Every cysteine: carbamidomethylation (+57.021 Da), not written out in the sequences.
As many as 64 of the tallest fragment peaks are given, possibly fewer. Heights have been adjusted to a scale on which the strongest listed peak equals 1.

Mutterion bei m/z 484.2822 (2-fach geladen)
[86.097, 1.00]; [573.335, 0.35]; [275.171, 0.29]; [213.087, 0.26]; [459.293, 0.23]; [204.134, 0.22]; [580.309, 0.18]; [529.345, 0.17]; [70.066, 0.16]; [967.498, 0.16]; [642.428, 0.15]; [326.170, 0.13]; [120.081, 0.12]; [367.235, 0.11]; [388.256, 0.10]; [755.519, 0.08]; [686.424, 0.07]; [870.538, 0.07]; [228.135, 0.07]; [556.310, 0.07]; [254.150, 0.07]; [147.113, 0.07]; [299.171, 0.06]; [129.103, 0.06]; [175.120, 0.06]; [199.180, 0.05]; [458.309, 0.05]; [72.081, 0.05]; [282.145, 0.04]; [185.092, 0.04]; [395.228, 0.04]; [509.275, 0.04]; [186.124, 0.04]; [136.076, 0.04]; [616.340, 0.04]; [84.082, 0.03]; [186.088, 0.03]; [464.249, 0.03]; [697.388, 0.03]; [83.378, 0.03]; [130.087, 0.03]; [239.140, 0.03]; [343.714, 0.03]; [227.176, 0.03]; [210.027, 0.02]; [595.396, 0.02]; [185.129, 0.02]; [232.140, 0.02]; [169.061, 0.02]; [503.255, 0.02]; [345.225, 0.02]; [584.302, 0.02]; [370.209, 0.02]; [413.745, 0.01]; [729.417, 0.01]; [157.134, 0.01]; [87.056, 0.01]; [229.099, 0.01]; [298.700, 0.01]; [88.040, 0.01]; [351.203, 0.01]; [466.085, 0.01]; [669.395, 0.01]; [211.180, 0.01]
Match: [Gln->pyro-Glu]-QGLLNALAGK
Confidence: 0.99
Close rivals: -
Formula: C43H74N12O13; Precursor error: +0.0 ppm; Matched intensity: 64%; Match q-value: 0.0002; Measured neutral mass: 966.550 Da; Order not fixed by the main ion series: Q1-G2
Labelled peaks:
* 84.082 = imm K-NH3
* 86.097 = imm L/I
* 87.056 = imm N
* 129.103 = y1-H2O
* 130.087 = y1-NH3
* 147.113 = y1
* 157.134 = internal AL-CO
* 169.061 = b2
* 185.129 = internal AL
* 186.088 = internal NA
* 186.124 = y2-H2O
* 199.180 = internal LL-CO
* 204.134 = y2
* 227.176 = internal LL
* 228.135 = internal LN
* 254.150 = a3
* 275.171 = y3
* 282.145 = b3
* 299.171 = internal LNA
* 343.714 = y7++
* 367.235 = a4
* 370.209 = internal NALA
* 388.256 = y4
* 395.228 = b4
* 459.293 = y5
* 509.275 = b5
* 556.310 = y6-NH3
* 573.335 = y6
* 580.309 = b6
* 669.395 = y7-NH3
* 686.424 = y7

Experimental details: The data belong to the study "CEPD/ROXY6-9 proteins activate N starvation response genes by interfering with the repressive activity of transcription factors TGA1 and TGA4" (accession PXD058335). The sample was taken from Arabidopsis thaliana. Sample conditions: strain: Col-0; material: root; treatment: biotin 150 µM, 1 h; extract: streptavidin pull-down of biotinylated proteins. The peptides result from digestion with trypsin. The instrument used was Q Exactive HF. These are deconvoluted peaks, so an ion of higher charge, the precursor included, can appear at its 1+ m/z.